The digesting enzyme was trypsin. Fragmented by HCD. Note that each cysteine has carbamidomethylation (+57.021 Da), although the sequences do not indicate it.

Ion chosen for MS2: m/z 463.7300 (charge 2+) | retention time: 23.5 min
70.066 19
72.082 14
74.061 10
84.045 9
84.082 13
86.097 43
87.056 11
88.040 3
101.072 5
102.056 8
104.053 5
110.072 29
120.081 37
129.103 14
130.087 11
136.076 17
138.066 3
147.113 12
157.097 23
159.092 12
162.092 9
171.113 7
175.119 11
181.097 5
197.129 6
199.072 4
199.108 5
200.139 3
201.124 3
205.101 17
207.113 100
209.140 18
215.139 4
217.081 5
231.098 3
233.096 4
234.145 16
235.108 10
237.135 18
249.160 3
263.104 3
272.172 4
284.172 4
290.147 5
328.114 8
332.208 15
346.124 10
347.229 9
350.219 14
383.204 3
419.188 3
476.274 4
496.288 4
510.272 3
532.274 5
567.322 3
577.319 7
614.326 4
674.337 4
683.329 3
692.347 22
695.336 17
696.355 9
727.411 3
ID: SFDTELSK, 0.99
PTMs: none; Theoretical neutral mass: 925.4393 Da; Measured neutral mass: 925.445 Da; Cleavage: one end was not made by the enzyme
Annotated peaks:
- Imm-T, 74.061
- Imm-E-H2O, 84.045
- Imm-K-NH3, 84.082
- Imm-L/I, 86.097
- Imm-D, 88.040
- Imm-E, 102.056
- Imm-F, 120.081
- y1-H2O, 129.103
- y1-NH3, 130.087
- y1, 147.113
- a2, 207.113
- y2, 234.145
- b2, 235.108
- internal DTE-H2O, 328.114
- internal DTE, 346.124
- y3, 347.229
- y4, 476.274
- y5, 577.319
- y6-H2O, 674.337
- y6, 692.347